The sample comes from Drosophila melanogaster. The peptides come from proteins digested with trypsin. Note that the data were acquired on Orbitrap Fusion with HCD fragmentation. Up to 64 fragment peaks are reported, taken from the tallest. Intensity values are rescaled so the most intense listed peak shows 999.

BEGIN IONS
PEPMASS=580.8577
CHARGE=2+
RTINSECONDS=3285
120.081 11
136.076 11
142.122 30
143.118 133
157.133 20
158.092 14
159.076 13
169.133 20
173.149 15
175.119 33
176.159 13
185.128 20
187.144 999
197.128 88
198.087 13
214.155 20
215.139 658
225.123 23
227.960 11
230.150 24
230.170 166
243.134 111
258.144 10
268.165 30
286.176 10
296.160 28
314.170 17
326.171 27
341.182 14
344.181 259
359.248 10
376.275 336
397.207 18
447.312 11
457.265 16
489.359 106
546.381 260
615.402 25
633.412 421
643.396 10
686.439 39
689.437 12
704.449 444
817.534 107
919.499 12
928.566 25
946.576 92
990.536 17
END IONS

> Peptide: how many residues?
Residue count: 9.

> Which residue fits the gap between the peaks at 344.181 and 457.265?
Spacing 113.084 -> leucine or isoleucine (L/I), residue mass 113.084.

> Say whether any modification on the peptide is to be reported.
Yes, list a TMT 6/10/11-plex tag on K9.

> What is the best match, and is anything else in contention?
- TIEIASGLK[+229.1629]	99%

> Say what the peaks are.
376.275 = y1 | 489.359 = y2 | 546.381 = y3 | 633.412 = y4 | 704.449 = y5 | 817.534 = y6 | 946.576 = y7 | 215.139 = b2 | 344.181 = b3 | 457.265 = b4 | 359.248 = y1-NH3 | 615.402 = y4-H2O | 686.439 = y5-H2O | 928.566 = y7-H2O | 197.128 = b2-H2O | 326.171 = b3-H2O | 187.144 = a2 | 157.133 = IA-CO internal | 159.076 = AS internal | 185.128 = IA internal | 225.123 = IE-H2O internal | 243.134 = IE internal | 258.144 = SGL internal | 296.160 = EIA-H2O internal | 314.170 = EIA internal | 230.170 = whole tag

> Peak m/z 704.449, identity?
That's y5 at m/z 704.449, in other words the last 5 residues (ASGLK), charge 1+.